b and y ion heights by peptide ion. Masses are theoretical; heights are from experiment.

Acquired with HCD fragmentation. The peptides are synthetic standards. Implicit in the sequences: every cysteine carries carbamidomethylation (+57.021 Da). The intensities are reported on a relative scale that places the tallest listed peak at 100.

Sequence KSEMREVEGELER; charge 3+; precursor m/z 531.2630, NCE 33
175.119   10% "y1", 209.126   1% "y3^2+", 216.134   1% "b2", 304.162   1% "y2", 316.663   1% "b5^2+"
345.177   1% "b3", 381.184   1% "b6^2+", 417.246   4% "y3", 430.718   1% "b7^2+", 476.217   1% "b4"
495.240   1% "b8^2+", 523.750   1% "b9^2+", 546.288   1% "y4", 558.786   1% "y9^2+", 588.272   1% "b10^2+"
603.310   8% "y5", 624.306   16% "y10^2+", 632.318   1% "b5", 644.814   1% "b11^2+", 688.827   15% "y11^2+"
709.335   1% "b12^2+", 732.343   100% "y12^2+", 732.352   100% "y6", 761.361   1% "b6", 831.421   2% "y7"
960.463   2% "y8", 989.472   1% "b8", 1175.536   1% "b10"

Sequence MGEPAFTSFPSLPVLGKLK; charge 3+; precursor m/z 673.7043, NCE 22
147.113   1% "y1", 189.069   13% "b2", 260.197   1% "y2", 318.112   41% "b3", 377.763   11% "y7^2+"
388.292   1% "y3", 415.165   1% "b4", 434.305   1% "y8^2+", 445.313   2% "y4", 486.202   3% "b5"
526.347   13% "y10^2+", 558.397   1% "y5", 599.882   3% "y11^2+", 633.270   5% "b6", 643.398   5% "y12^2+"
657.466   1% "y6", 693.921   11% "y13^2+", 734.318   2% "b7", 754.519   16% "y7", 767.456   10% "y14^2+"
802.974   5% "y15^2+", 821.350   2% "b8", 851.501   100% "y16^2+", 867.603   1% "y8", 916.022   4% "y17^2+"
944.533   22% "y18^2+", 954.635   1% "y9", 968.418   3% "b9", 1051.687   11% "y10", 1152.503   1% "b11"
1198.756   1% "y11", 1265.587   2% "b12", 1285.788   1% "y12", 1386.836   1% "y13"

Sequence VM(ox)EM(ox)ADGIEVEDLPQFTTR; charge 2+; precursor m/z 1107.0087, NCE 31
175.119   7% "y1", 247.111   13% "b2", 276.167   6% "y2", 376.154   16% "b3", 377.214   17% "y3"
523.189   11% "b4", 524.283   12% "y4", 594.226   5% "b5", 652.341   5% "y5", 709.253   8% "b6"
749.394   100% "y6", 766.275   6% "b7", 862.478   38% "y7", 879.359   8% "b8", 977.505   20% "y8"
1008.401   4% "b9", 1106.548   32% "y9", 1205.616   23% "y10", 1334.659   37% "y11", 1447.743   5% "y12"
1504.764   12% "y13", 1619.791   6% "y14", 1690.828   2% "y15"

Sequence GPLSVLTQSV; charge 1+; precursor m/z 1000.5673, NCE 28
118.086   2% "y1", 155.081   14% "b2", 205.118   4% "y2", 268.166   59% "b3", 333.177   36% "y3"
355.198   39% "b4", 434.225   33% "y4", 454.266   97% "b5", 547.309   76% "y5", 567.350   100% "b6"
646.377   22% "y6", 668.398   88% "b7", 733.409   24% "y7", 796.456   98% "b8", 883.488   68% "b9"

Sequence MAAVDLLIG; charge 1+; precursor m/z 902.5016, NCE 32
189.123   8% "y2", 203.085   43% "b2", 274.122   100% "b3", 302.207   1% "y3", 373.190   28% "b4"
488.217   85% "b5", 601.301   88% "b6", 714.385   31% "b7", 827.470   2% "b8"

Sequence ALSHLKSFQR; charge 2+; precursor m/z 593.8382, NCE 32
175.119   17% "y1", 185.128   13% "b2", 272.160   3% "b3", 303.178   4% "y2", 389.732   1% "y6^2+"
409.219   31% "b4", 450.246   10% "y3", 458.262   66% "y7^2+", 501.778   100% "y8^2+", 506.782   1% "b9^2+"
522.303   30% "b5", 537.278   47% "y4", 558.320   17% "y9^2+", 650.398   6% "b6", 665.373   90% "y5"
737.430   3% "b7", 778.457   70% "y6", 884.499   2% "b8", 915.516   16% "y7", 1002.548   29% "y8"
1012.557   4% "b9"

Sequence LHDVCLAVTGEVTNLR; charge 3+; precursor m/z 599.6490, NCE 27
175.119   12% "y1", 251.150   12% "b2", 288.203   9% "y2", 369.684   14% "b6^2+", 402.246   16% "y3"
405.202   37% "b7^2+", 445.241   15% "y8^2+", 454.737   13% "b8^2+", 465.246   6% "b4", 503.294   50% "y4"
505.260   31% "b9^2+", 598.292   6% "b11^2+", 602.362   49% "y5", 625.276   30% "b5", 731.405   25% "y6"
738.360   33% "b6", 788.426   94% "y7", 809.397   100% "b7", 889.474   95% "y8", 908.466   47% "b8"
988.542   23% "y9", 1009.514   8% "b9", 1195.578   7% "b11"

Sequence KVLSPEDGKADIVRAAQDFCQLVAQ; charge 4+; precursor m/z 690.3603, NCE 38
147.076   100% "y1", 218.114   42% "y2", 228.171   8% "b2", 341.255   8% "b3", 428.287   14% "b4"
513.285   5% "b10^2+", 570.798   7% "b11^2+", 627.340   5% "b12^2+", 632.006   64% "b18^3+", 654.382   5% "b6"
681.029   11% "b19^3+", 734.372   7% "b20^3+", 769.409   20% "b7", 825.962   6% "b16^2+", 889.992   7% "b17^2+"
947.505   47% "b18^2+", 1021.039   23% "b19^2+", 1101.055   11% "b20^2+", 1165.084   13% "b21^2+"

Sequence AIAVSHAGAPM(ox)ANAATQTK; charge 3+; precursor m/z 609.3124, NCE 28
147.113   6% "y1", 185.128   32% "b2", 248.160   3% "y2", 256.166   12% "b3", 402.714   3% "y8^2+"
438.240   8% "b10^2+", 477.267   11% "y4", 511.758   15% "b11^2+", 524.758   61% "y10^2+", 547.277   6% "b12^2+"
548.304   21% "y5", 604.298   8% "b13^2+", 619.341   20% "y6", 639.817   11% "b14^2+", 692.836   6% "y14^2+"
707.383   5% "b8", 733.384   23% "y7", 736.352   18% "y15^2+", 778.421   50% "b9", 785.886   13% "y16^2+"
804.421   30% "y8", 821.404   100% "y17^2+", 951.456   7% "y9", 1048.509   9% "y10"

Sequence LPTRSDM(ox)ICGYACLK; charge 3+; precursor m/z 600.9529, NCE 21
147.113   8% "y1", 211.144   10% "b2", 260.197   2% "y2", 409.197   47% "b7^2+", 420.228   4% "y3"
436.194   40% "y7^2+", 465.739   50% "b8^2+", 491.265   17% "y4", 492.736   17% "y8^2+", 545.755   49% "b9^2+"
566.253   8% "y9^2+", 574.265   13% "b10^2+", 654.328   16% "y5", 655.797   8% "b11^2+", 691.316   3% "b12^2+"
711.349   97% "y6", 771.331   4% "b13^2+", 795.857   49% "y13^2+", 817.387   32% "b7", 844.384   100% "y14^2+"
871.380   76% "y7", 930.471   25% "b8", 984.464   8% "y8"

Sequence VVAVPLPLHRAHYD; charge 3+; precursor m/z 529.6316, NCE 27
134.045   11% "y1", 199.144   28% "b2", 270.181   24% "b3", 297.108   2% "y2", 369.250   39% "b4"
399.686   1% "y6^2+", 504.754   38% "y8^2+", 561.296   7% "y9^2+", 609.823   100% "y10^2+", 659.357   14% "y11^2+"
661.305   2% "y5", 694.875   67% "y12^2+", 744.410   9% "y13^2+", 798.364   3% "y6", 1008.501   15% "y8"
1218.638   4% "y10"

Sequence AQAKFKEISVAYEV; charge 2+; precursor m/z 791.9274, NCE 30
118.086   7% "y1", 136.074   46% "Y immonium", 200.103   100% "b2", 247.129   25% "y2", 271.140   37% "b3"
399.235   8% "b4", 410.192   23% "y3", 458.766   5% "b8^2+", 481.229   7% "y4", 502.282   8% "b9^2+"
546.303   25% "b5", 551.816   11% "b10^2+", 587.335   26% "b11^2+", 668.867   24% "b12^2+", 674.398   9% "b6"
733.388   23% "b13^2+", 803.441   13% "b7", 916.525   33% "b8", 1003.557   15% "b9", 1037.551   5% "y9"
1102.625   29% "b10", 1173.663   48% "b11", 1336.726   16% "b12", 1383.752   6% "y12"